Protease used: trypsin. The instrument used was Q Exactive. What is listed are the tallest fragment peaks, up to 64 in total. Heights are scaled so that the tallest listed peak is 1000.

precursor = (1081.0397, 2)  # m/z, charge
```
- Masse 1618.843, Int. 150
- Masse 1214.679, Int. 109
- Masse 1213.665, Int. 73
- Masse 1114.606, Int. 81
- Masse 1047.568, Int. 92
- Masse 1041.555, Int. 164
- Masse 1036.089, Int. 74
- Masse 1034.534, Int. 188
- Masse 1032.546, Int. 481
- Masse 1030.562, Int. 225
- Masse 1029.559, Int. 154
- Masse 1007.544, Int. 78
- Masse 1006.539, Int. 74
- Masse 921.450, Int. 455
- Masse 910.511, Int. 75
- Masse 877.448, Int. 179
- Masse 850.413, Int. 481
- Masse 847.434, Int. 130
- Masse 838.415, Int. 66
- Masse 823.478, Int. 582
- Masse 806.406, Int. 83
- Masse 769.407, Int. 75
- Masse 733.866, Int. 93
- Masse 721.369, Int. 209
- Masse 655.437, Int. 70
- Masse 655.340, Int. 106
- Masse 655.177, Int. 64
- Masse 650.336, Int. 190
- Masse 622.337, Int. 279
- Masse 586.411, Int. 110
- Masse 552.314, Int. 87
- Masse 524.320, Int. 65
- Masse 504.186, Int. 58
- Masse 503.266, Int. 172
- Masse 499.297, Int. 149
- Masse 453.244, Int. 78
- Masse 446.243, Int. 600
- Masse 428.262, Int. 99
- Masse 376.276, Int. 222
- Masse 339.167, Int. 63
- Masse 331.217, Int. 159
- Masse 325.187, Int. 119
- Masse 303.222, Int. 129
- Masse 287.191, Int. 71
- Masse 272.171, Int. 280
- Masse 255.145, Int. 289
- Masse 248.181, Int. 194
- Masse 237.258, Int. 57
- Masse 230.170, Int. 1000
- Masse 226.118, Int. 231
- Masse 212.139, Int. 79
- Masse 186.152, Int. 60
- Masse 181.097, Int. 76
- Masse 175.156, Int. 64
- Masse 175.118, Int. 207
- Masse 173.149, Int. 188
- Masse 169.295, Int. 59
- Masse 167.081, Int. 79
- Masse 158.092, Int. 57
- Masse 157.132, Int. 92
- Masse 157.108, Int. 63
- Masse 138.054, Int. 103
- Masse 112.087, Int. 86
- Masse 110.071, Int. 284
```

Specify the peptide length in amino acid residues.
Number of residues: 18.

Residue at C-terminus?
R, that is, arginine.

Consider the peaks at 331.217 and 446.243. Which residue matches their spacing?
It works out to 115.026, which fits aspartate (D) (residue mass 115.027).

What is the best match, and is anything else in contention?
(tmt)-TDGFAEAIHS(ph)PQVAGVPR, probability 0.99

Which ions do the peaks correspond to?
110.071 → imm H
112.087 → imm R-NH3
157.108 → y1-H2O
158.092 → y1-NH3
175.118 → y1
226.118 → internal PQ
230.170 → intact tag
255.145 → y2-NH3
272.171 → y2
303.222 → a1
325.187 → internal PQV
331.217 → b1
428.262 → y4
446.243 → b2
453.244 → internal PQVAG
499.297 → y5
503.266 → b3
552.314 → internal PQVAGV
622.337 → a4
650.336 → b4
721.369 → b5
823.478 → y8
850.413 → b6
921.450 → b7
1006.539 → a8
1007.544 → a8 iso1
1029.559 → y10-H3PO4
1034.534 → b8